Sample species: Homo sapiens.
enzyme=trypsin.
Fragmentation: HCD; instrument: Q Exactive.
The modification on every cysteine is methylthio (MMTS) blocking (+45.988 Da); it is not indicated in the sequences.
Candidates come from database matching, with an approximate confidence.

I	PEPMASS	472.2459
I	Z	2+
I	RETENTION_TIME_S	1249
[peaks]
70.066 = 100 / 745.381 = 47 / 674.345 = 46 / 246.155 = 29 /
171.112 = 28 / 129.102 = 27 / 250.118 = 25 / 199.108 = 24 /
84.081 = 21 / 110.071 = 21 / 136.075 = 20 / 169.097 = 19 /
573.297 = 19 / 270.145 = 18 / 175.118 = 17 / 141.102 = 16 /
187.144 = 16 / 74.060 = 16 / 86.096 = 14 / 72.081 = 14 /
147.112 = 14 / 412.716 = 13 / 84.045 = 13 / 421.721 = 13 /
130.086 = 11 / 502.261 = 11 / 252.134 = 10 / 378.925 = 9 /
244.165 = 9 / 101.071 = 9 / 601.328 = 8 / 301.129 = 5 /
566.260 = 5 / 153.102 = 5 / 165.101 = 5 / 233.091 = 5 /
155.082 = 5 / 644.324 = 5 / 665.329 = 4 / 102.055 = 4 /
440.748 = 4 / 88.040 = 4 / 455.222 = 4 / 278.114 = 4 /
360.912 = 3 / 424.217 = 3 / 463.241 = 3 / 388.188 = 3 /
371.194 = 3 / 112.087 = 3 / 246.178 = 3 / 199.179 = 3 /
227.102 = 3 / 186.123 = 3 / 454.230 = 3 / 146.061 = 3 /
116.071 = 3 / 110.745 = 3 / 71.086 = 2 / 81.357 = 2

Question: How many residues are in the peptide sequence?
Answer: The peptide has 9 residues.

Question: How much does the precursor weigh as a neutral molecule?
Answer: A neutral mass of 942.477 Da follows from (m/z − 1.00728) × 2.

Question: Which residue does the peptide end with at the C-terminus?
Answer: That is arginine (R).

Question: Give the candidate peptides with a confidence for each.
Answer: TPATTPEAR
Certainty: 0.99

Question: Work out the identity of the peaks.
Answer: 70.066 = imm. P; 74.060 = a1; 84.045 = imm. E-H2O; 102.055 = imm. E; 112.087 = imm. R-NH3; 141.102 = int(PA-CO); 169.097 = int(PA); 171.112 = a2; 175.118 = y1; 199.108 = b2; 227.102 = int(PE); 246.155 = y2; 252.134 = b3-H2O; 270.145 = b3; 371.194 = b4; 412.716 = y8-H2O^2+; 421.721 = y8^2+; 454.230 = b5-H2O; 455.222 = y4-NH3; 463.241 = p-H2O^2+; 573.297 = y5; 674.345 = y6; 745.381 = y7

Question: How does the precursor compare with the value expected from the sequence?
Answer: The m/z calculates to 472.2458, so the error is +0.2 ppm.

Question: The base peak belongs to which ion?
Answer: The identity of the m/z 70.066 peak is imm. P: the immonium ion of proline.

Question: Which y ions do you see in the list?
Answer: y1, y2, y5, y6, y7 and y8.